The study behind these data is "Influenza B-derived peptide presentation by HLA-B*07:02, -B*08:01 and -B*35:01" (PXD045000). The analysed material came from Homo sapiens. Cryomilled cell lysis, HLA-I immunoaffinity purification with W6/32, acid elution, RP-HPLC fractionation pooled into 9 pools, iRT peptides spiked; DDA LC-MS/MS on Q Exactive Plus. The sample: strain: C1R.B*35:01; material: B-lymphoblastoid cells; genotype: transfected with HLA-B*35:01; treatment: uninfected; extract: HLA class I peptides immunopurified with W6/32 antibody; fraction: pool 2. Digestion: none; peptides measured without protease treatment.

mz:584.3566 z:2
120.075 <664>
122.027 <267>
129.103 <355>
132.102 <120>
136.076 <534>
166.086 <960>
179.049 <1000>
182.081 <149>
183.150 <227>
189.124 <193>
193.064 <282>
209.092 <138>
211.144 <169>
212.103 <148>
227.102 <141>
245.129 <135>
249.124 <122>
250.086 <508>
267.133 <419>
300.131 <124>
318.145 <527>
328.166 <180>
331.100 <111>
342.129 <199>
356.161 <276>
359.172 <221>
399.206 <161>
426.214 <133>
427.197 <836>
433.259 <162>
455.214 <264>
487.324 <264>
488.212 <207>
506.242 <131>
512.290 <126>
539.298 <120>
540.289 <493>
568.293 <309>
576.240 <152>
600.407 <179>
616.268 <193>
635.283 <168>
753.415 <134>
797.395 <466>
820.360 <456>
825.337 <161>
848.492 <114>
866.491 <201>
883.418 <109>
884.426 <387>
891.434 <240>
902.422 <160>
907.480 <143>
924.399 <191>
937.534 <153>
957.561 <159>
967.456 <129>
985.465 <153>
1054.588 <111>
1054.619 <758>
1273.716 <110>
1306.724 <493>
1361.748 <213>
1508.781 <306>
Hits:
* IPEDILGKIAV - secure, 99%
Modified residues: none
Chemical formula: C54H94N12O16
Monoisotopic mass: 1166.6911 Da
Precursor mass error: +6.5 ppm
Share of listed intensity explained: 16%
Backbone bonds with an ion: 7 of 10
From protein: Dual specificity mitogen-activated protein kinase kinase 6 (MAP2K6, P52564)
Protein positions: 150-160
Observed mass: 1166.699 Da
Explained peaks: a2 = 183.150 | y2 = 189.124 | b2 = 211.144 | b4 = 455.214 | y5 = 487.324 | b5 = 568.293 | y6 = 600.407 | b8-H2O = 848.492 | b8 = 866.491 | y9 = 957.561 | y10 = 1054.619